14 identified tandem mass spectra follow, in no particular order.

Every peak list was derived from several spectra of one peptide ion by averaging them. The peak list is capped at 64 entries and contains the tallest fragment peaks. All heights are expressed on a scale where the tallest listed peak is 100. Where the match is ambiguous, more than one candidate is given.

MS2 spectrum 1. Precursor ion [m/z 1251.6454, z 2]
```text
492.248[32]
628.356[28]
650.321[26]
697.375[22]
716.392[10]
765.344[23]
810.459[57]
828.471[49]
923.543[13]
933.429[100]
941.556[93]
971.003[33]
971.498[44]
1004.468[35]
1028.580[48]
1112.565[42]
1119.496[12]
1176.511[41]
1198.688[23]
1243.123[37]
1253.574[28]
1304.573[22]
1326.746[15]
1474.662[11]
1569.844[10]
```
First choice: VVQSLTSLISGLQGDAPADSAGRPY (0.99)
Formula: C108H176N30O38
Share of listed intensity explained: 87%
Marked peaks: 492.248 [y4]; 628.356 [b6]; 650.321 [y6]; 697.375 [b7-H2O]; 765.344 [y7]; 810.459 [b8-H2O]; 828.471 [b8]; 923.543 [b9-H2O]; 933.429 [y9]; 941.556 [b9]; 1004.468 [y10]; 1028.580 [b10]; 1112.565 [b23^2]; 1119.496 [y11]; 1176.511 [y12]; 1198.688 [b12]; 1243.123 [prec-NH3^2]; 1304.573 [y13]; 1326.746 [b13]; 1474.662 [y15]; 1569.844 [b16]

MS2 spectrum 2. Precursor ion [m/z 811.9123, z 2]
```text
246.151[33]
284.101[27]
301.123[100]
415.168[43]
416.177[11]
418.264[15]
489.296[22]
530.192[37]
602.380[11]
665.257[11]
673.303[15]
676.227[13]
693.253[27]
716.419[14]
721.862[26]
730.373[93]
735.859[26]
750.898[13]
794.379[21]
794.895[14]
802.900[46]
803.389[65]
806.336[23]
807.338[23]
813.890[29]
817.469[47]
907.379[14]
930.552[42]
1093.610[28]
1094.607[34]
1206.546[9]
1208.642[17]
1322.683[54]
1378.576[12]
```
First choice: YHNDYLTNLAASIK (0.99)
Formula: C73H111N19O23
Share of listed intensity explained: 82%
Marked peaks: 301.123 [b2]; 415.168 [b3]; 416.177 [b3 M+1]; 418.264 [y4]; 489.296 [y5]; 530.192 [b4]; 602.380 [y6]; 665.257 [a5]; 673.303 [b12-H2O^2]; 676.227 [b5-NH3]; 693.253 [b5]; 716.419 [y7]; 721.862 [y13-NH3^2]; 730.373 [y13^2]; 802.900 [prec-H2O^2]; 803.389 [prec-NH3^2]; 806.336 [b6]; 807.338 [b6 M+1]; 817.469 [y8]; 907.379 [b7]; 930.552 [y9]; 1093.610 [y10]; 1094.607 [y10 M+1]; 1208.642 [y11]; 1322.683 [y12]

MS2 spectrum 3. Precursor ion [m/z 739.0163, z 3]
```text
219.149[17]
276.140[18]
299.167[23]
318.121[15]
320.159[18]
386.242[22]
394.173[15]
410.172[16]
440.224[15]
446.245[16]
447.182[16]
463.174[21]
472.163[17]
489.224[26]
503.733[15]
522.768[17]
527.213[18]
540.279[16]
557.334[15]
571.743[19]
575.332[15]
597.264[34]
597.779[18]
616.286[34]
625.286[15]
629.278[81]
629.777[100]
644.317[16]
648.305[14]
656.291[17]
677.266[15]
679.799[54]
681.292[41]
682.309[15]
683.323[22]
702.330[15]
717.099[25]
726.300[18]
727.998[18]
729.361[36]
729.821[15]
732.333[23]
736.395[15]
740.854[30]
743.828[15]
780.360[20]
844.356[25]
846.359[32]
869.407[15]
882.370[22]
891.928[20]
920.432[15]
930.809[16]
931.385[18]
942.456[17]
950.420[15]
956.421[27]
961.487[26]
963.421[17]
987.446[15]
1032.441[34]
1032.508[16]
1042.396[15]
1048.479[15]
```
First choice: VAQWMLQTPGATSYM[Oxidation]GC[Carbamidomethyl]IGK (0.90)
Formula: C96H151N25O29S3
Share of listed intensity explained: 37%
Marked peaks: 299.167 [b3]; 571.743 [y11-H2O^2]; 616.286 [b5]; 629.278 [y12^2]; 629.777 [y12^2 M+1]; 679.799 [y13^2]; 681.292 [y6]; 682.309 [y18^3]; 729.361 [b6]; 743.828 [y14^2]; 780.360 [y7-CH4SO]; 844.356 [y7]; 931.385 [y8]; 950.420 [y17-NH3^2]; 1032.441 [y9]

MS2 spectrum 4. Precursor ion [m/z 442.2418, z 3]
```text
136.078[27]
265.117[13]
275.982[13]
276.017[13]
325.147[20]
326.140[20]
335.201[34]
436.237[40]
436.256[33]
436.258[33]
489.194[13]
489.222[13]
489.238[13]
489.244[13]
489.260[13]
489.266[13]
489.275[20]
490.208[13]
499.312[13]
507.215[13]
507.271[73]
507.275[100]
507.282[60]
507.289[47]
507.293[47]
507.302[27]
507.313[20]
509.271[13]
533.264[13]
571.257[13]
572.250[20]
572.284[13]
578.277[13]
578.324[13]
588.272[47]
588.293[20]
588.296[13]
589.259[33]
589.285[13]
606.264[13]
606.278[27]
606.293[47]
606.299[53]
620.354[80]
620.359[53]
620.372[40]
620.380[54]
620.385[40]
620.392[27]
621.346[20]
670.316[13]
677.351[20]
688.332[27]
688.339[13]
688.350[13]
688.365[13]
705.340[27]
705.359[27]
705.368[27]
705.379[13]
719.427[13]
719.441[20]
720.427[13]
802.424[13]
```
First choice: VNQTYVIATSTK (0.90)
Formula: C58H97N15O20
Share of listed intensity explained: 28%
Marked peaks: 136.078 [imm Y]; 325.147 [b3-NH3]; 436.237 [y4]; 489.266 [y5-H2O]; 507.215 [int. NQTY]; 507.275 [y5]; 588.272 [b5-H2O]; 589.259 [b5-NH3]; 606.293 [b5]; 620.359 [y6]; 677.351 [a6]; 688.332 [b6-NH3]; 705.359 [b6]; 719.427 [y7]

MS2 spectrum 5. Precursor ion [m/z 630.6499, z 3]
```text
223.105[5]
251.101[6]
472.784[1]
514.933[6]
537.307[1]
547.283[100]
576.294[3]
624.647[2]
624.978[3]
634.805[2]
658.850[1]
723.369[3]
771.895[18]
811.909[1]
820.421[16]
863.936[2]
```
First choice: YSPPENEEIASRLTQR (0.90)
Formula: C80H128N24O29
Share of listed intensity explained: 99%
Marked peaks: 223.105 [a2]; 251.101 [b2]; 472.784 [y8^2]; 514.933 [y13^3]; 537.307 [y9^2]; 547.283 [y14^3]; 576.294 [y15^3]; 624.647 [prec-H2O^3]; 624.978 [prec-NH3^3]; 658.850 [y11^2]; 723.369 [y12^2]; 771.895 [y13^2]; 811.909 [y14-NH3^2]; 820.421 [y14^2]; 863.936 [y15^2]

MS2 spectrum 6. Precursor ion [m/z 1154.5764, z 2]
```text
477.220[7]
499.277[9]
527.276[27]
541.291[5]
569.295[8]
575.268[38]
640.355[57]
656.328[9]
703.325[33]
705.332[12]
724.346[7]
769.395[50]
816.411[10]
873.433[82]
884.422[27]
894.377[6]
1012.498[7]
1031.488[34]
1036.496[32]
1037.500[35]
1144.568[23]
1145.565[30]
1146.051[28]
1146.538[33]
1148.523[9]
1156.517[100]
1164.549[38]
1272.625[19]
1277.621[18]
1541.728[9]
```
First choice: VADIQLEDFLQYGLQNEQGK (0.99)
Formula: C102H158N26O35
Share of listed intensity explained: 78%
Marked peaks: 499.277 [a5]; 527.276 [b5]; 575.268 [y5]; 640.355 [b6]; 703.325 [y6]; 769.395 [b7]; 816.411 [y7]; 873.433 [y8]; 884.422 [b8]; 1031.488 [b9]; 1036.496 [y9]; 1037.500 [y9 M+1]; 1144.568 [b10]; 1145.565 [prec-H2O^2]; 1146.051 [prec-NH3^2]; 1146.538 [y10-H2O]; 1164.549 [y10]; 1272.625 [b11]; 1277.621 [y11]

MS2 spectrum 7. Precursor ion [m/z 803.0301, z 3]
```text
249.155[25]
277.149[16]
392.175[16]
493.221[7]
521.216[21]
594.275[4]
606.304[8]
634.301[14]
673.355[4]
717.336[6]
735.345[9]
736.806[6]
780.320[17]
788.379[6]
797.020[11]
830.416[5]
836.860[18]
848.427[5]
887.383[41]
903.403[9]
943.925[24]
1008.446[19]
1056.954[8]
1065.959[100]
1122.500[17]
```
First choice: YLDELTLSDHMWDDGN[Deamidated]SLGPK (0.99)
Formula: C105H155N25O38S
Share of listed intensity explained: 100%
Marked peaks: 249.155 [a2]; 277.149 [b2]; 392.175 [b3]; 493.221 [a4]; 521.216 [b4]; 594.275 [b10^2]; 606.304 [a5]; 634.301 [b5]; 673.355 [y7]; 717.336 [b6-H2O]; 735.345 [b6]; 736.806 [y13^2]; 780.320 [y14^2]; 788.379 [y8]; 797.020 [prec-H2O^3]; 830.416 [b7-H2O]; 836.860 [y15^2]; 848.427 [b7]; 887.383 [y16^2]; 903.403 [y9]; 943.925 [y17^2]; 1008.446 [y18^2]; 1056.954 [y19-H2O^2]; 1065.959 [y19^2]; 1122.500 [y20^2]

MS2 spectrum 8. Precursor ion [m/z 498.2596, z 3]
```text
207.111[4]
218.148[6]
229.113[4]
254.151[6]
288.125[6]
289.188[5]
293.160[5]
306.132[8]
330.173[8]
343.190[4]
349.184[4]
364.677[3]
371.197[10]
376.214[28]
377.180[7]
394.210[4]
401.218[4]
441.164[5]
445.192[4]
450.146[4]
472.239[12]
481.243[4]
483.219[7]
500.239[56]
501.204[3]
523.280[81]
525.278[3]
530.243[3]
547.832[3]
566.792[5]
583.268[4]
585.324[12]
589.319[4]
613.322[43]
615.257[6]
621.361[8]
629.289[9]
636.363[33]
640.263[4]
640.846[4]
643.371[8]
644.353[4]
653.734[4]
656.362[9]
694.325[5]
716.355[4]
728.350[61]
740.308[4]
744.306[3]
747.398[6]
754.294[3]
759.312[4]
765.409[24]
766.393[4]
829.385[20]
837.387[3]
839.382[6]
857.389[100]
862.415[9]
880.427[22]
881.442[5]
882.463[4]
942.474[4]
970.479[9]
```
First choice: VRDEIDEIFSAAK (0.99)
Formula: C65H105N17O23
Share of listed intensity explained: 75%
Marked peaks: 218.148 [y2]; 229.113 [int. ID]; 364.677 [b6^2]; 371.197 [b3]; 376.214 [y4]; 377.180 [int. FSAA]; 472.239 [a4]; 483.219 [b4-NH3]; 500.239 [b4]; 523.280 [y5]; 585.324 [a5]; 613.322 [b5]; 636.363 [y6]; 728.350 [b6]; 747.398 [y7-H2O]; 765.409 [y7]; 829.385 [a7]; 839.382 [b7-H2O]; 857.389 [b7]; 862.415 [y8-H2O]; 880.427 [y8]; 881.442 [y8 M+1]; 942.474 [a8]; 970.479 [b8]

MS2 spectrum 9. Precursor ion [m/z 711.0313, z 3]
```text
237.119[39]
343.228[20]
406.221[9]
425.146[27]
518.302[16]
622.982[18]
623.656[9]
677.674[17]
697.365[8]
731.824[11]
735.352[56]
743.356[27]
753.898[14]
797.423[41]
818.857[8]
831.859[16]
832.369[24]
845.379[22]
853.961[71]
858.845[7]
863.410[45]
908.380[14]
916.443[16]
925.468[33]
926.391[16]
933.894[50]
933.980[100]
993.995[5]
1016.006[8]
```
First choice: TYC[Carbamidomethyl]LSLDHSIWFHKPVK (0.90)
Formula: C100H147N25O25S
Share of listed intensity explained: 50%
Marked peaks: 237.119 [a2]; 343.228 [y3]; 425.146 [b3]; 622.982 [y15^3]; 697.365 [y11^2]; 753.898 [y12^2]; 797.423 [y13^2]; 853.961 [y14^2]; 925.468 [y15-NH3^2]; 933.980 [y15^2]

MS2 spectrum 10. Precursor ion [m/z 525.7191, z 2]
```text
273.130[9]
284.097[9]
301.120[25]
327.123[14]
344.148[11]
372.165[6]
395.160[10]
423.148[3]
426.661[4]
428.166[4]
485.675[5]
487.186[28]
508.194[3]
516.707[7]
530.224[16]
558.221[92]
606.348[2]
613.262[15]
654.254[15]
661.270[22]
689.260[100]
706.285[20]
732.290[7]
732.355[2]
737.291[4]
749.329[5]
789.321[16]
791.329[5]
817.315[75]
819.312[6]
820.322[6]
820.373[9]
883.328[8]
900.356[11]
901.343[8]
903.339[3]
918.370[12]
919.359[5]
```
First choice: YHADAMQTN (0.99)
Formula: C43H63N13O16S
Share of listed intensity explained: 77%
Marked peaks: 273.130 [a2]; 301.120 [b2]; 344.148 [y3-H2O]; 372.165 [b3]; 395.160 [int. HADA]; 487.186 [b4]; 516.707 [prec-H2O^2]; 530.224 [a5]; 558.221 [b5]; 661.270 [a6]; 689.260 [b6]; 732.290 [y7-H2O]; 789.321 [a7]; 817.315 [b7]; 900.356 [b8-H2O]; 901.343 [b8-NH3]; 918.370 [b8]; 919.359 [b8 M+1]

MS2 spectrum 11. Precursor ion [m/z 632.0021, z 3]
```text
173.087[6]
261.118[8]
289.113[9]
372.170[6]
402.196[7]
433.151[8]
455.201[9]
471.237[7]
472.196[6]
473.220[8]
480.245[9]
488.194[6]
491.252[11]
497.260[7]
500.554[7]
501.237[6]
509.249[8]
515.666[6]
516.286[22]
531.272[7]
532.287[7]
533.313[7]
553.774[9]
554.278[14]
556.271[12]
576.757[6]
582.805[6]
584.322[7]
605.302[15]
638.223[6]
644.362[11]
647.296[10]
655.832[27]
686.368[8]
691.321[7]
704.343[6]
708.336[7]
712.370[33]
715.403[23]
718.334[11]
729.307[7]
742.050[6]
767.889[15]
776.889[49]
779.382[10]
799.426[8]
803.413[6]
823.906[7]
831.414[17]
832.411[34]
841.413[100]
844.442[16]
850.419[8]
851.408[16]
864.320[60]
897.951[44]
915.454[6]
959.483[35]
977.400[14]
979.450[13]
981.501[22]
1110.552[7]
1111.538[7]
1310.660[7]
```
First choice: VLEELTVEHEAILNER (0.99)
Formula: C82H136N22O29
Share of listed intensity explained: 50%
Marked peaks: 372.170 [int. LEE]; 471.237 [b4]; 473.220 [int. EELT]; 491.252 [y8^2]; 531.272 [y4]; 584.322 [b5]; 605.302 [y10^2]; 644.362 [y5]; 655.832 [y11^2]; 712.370 [y12^2]; 715.403 [y6]; 767.889 [y13-H2O^2]; 776.889 [y13^2]; 832.411 [y14-H2O^2]; 841.413 [y14^2]; 844.442 [y7]; 897.951 [y15^2]; 981.501 [y8]; 1110.552 [y9]; 1111.538 [y9 M+1]; 1310.660 [y11]

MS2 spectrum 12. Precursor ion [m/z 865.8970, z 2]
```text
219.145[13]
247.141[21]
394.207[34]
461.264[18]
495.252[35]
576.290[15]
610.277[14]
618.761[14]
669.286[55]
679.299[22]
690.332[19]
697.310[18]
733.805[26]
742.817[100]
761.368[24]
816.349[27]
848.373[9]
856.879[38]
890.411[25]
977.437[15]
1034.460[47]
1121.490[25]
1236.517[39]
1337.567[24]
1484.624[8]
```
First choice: VFFTN[Deamidated]SGSEANDSQVK (0.99)
Formula: C74H111N19O29
Share of listed intensity explained: 99%
Marked peaks: 219.145 [a2]; 247.141 [b2]; 394.207 [b3]; 461.264 [y4]; 495.252 [b4]; 576.290 [y5]; 610.277 [b5]; 618.761 [y12^2]; 669.286 [y13^2]; 679.299 [b6-H2O]; 690.332 [y6]; 697.310 [b6]; 733.805 [y14-H2O^2]; 742.817 [y14^2]; 761.368 [y7]; 816.349 [y15^2]; 856.879 [prec-H2O^2]; 890.411 [y8]; 977.437 [y9]; 1034.460 [y10]; 1121.490 [y11]; 1236.517 [y12]; 1337.567 [y13]; 1484.624 [y14]

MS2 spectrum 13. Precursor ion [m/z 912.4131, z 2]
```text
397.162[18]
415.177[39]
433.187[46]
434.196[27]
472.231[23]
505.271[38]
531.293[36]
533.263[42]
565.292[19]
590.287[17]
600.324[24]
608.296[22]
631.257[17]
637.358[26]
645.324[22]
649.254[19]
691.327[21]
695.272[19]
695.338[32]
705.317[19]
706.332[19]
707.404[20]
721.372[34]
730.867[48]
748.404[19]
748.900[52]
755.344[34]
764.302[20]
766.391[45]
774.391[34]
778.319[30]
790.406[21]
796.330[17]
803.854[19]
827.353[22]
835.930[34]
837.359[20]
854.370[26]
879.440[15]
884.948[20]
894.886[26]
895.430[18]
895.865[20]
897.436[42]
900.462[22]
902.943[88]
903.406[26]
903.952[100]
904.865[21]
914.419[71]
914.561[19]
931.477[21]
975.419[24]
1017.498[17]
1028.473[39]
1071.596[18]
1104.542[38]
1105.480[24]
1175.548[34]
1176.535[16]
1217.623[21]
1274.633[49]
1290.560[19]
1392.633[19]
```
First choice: TTTETDFMMEYVVTR (0.99)
Formula: C78H122N18O28S2
Share of listed intensity explained: 26%
Marked peaks: 415.177 [b4-H2O]; 433.187 [b4]; 434.196 [b4 M+1]; 631.257 [b6-H2O]; 637.358 [y5]; 649.254 [b6]; 748.404 [y6-H2O]; 766.391 [y6]; 778.319 [b7-H2O]; 796.330 [b7]; 879.440 [y7-H2O]; 897.436 [y7]; 903.406 [prec-H2O^2]; 1028.473 [y8]; 1175.548 [y9]; 1176.535 [y9 M+1]; 1290.560 [y10]

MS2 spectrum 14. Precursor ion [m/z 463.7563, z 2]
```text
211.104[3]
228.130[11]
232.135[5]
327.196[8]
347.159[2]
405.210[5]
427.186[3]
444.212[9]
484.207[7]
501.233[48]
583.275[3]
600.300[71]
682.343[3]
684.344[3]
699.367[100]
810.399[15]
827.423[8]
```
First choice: VQVVGPDGR (0.99)
Formula: C39H67N13O13
Share of listed intensity explained: 99%
Marked peaks: 211.104 [b2-NH3]; 228.130 [b2]; 232.135 [y2]; 327.196 [b3]; 347.159 [y3]; 405.210 [y8-H2O^2]; 427.186 [y4-NH3]; 444.212 [y4]; 484.207 [y5-NH3]; 501.233 [y5]; 583.275 [y6-NH3]; 600.300 [y6]; 682.343 [y7-NH3]; 699.367 [y7]; 810.399 [y8-NH3]; 827.423 [y8]

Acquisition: Species: Zea mays. Fragmentation: CID.